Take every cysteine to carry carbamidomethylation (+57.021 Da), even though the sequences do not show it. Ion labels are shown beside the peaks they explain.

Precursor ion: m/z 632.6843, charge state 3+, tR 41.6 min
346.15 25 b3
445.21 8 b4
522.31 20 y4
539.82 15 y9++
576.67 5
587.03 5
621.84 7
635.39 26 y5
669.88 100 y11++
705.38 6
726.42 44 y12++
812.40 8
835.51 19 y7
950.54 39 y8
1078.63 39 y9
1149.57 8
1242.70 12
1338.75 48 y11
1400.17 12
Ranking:
  DMVVLPYKDSLLLFSR (confidence 99%)
Chemical formula: C88H142N20O24S
Monoisotopic mass: 1895.0227 Da
Mass error: +4.4 ppm
Explained intensity: 86%
Cleavages seen: 8 of 15
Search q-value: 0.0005
Residues whose order the peaks leave open: D1-V3, P6-Y7, S10-L11, L13-R16

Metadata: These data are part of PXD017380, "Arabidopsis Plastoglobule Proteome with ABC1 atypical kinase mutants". The sample was prepared from Arabidopsis thaliana. Conditions of this sample: strain: Col-0; time: 2.5 weeks growth; medium: soil, 16 hour photoperiod. Enzyme used for proteolysis: trypsin. These spectra were measured on Q Exactive.